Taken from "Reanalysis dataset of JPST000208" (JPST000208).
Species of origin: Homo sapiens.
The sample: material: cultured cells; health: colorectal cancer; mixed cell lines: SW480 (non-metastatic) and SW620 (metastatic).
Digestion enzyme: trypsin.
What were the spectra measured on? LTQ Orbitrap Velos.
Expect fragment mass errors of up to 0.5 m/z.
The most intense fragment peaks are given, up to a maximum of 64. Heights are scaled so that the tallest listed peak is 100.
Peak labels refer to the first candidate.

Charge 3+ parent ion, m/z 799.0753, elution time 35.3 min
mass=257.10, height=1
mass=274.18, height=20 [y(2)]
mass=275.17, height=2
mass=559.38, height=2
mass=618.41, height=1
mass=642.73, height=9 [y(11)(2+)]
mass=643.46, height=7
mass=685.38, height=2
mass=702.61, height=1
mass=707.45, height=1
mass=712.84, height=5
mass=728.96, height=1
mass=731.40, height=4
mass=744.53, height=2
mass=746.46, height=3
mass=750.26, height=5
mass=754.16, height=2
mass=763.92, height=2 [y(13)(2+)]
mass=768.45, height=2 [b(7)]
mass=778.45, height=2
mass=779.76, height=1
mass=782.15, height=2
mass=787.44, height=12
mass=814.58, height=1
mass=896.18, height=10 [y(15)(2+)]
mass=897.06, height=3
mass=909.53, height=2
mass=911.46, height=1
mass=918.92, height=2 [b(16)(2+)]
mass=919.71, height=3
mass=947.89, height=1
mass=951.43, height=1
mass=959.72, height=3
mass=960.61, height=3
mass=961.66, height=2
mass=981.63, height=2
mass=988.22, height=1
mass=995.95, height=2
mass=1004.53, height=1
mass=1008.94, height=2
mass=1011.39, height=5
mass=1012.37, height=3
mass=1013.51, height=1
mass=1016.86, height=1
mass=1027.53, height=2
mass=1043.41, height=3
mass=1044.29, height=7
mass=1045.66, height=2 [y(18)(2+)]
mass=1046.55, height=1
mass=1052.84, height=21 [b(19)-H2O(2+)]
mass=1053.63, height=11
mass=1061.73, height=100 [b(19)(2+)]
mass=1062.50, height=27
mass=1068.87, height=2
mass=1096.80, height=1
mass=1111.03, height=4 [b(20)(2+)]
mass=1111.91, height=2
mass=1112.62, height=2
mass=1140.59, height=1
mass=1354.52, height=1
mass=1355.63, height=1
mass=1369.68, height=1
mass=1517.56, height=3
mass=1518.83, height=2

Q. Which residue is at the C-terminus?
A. R, that is, arginine.

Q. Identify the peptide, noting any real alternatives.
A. FGTGNKYTLETRPNQEGIDVR
Confidence: 0.99